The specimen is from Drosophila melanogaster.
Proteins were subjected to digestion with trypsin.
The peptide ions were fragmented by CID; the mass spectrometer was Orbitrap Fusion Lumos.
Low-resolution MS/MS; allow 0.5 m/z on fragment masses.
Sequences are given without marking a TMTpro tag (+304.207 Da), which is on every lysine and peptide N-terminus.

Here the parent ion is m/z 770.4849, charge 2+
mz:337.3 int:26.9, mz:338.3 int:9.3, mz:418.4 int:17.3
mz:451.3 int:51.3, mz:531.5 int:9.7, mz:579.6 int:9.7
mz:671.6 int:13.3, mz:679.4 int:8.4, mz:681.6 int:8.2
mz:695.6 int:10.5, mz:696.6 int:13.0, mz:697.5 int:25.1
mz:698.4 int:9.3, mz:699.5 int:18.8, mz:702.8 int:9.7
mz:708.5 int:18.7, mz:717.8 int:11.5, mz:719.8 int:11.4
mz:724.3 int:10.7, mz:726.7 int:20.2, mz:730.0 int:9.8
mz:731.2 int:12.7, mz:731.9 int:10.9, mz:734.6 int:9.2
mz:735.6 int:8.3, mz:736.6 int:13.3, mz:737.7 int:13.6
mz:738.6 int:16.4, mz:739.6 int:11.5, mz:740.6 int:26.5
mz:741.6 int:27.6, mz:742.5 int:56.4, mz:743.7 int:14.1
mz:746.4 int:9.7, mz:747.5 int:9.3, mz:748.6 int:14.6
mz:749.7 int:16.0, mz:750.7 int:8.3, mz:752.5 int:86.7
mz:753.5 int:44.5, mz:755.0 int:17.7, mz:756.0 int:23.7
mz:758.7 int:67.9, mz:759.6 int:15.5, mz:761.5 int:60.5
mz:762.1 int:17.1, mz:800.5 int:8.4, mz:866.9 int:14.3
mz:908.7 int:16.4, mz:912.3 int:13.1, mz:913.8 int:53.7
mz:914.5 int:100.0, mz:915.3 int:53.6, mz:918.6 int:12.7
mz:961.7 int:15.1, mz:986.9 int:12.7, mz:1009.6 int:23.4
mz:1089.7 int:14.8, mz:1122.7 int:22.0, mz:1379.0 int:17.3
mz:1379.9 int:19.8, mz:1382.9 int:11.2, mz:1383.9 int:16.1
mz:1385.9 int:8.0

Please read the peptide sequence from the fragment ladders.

For the precursor at m/z 770.4849 in charge state 2+, the neutral mass is 1538.955 Da.

y series from the C-terminal end, starting value H2O + H+ (19.018):
y1 451.3: +432.3 = K(+304.21)
y3 708.5: +257.2 = a gap consistent with A + W, or E + Q, or R + T
y? 1009.6: +301.1 = a gap consistent with D + W
y? 1122.7: +113.1 = L/I
Beyond the last y ion, up to the whole peptide (MH+): 417.3 = L/I with the terminal +304.21

Starting from a proton (1.007), the b series reads from the N-terminus:
b1 418.4: +417.4 = L/I with the terminal +304.21
b2 531.5: +113.1 = L/I
b? 961.7: +430.2 = an unassigned stretch
b? 1089.7: +128.0 = Q
MH+ minus water minus the last b ion: 432.3 = K(+304.21)

From b 961.7, y 708.5 and the neutral mass: 129.2 = E

Result: LL[301.1]EQK, incomplete where a mass is shown. Leu and Ile weigh the same, so both are written L.

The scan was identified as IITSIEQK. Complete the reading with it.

301.1 Da is TSI, whose residues add up to 301.164.
Total: 1538.953 Da calculated, 1538.955 Da from the precursor.

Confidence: very high, 99%
Annotation:
- y1, 451.3
- y3, 708.5
- y6, 1009.6
- y7, 1122.7
- b1, 418.4
- b2, 531.5
- b6, 961.7
- b7, 1089.7
- prec-H2O++, 761.5